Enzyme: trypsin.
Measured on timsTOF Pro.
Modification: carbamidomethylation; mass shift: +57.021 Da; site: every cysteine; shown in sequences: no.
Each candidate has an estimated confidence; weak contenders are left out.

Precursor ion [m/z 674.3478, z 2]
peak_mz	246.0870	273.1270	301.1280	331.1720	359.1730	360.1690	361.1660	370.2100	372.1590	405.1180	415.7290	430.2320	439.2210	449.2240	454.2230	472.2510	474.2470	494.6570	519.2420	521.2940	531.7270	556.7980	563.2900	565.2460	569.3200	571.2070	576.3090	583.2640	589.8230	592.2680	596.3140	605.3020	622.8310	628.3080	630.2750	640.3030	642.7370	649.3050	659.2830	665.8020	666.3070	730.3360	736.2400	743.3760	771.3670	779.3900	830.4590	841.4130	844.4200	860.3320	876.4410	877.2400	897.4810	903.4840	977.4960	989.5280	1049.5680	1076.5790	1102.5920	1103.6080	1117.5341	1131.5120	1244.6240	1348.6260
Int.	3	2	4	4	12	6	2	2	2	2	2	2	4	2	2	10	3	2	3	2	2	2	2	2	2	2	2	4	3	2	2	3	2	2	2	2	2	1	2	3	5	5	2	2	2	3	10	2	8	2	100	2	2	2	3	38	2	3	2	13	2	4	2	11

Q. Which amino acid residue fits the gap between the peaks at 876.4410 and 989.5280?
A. The spacing of 113.0870 matches leucine or isoleucine (L/I), whose residue mass is 113.0841.

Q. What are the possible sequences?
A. NMLLPIQDEFK (99%)

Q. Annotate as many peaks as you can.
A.
y7 876.44
y8 989.53
b3 359.17
b4 472.25
y5 666.31
int PIQDEF 730.34
y6 779.39
b2 246.09

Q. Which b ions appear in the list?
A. b2, b3 and b4.

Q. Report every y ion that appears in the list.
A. y5, y6, y7 and y8.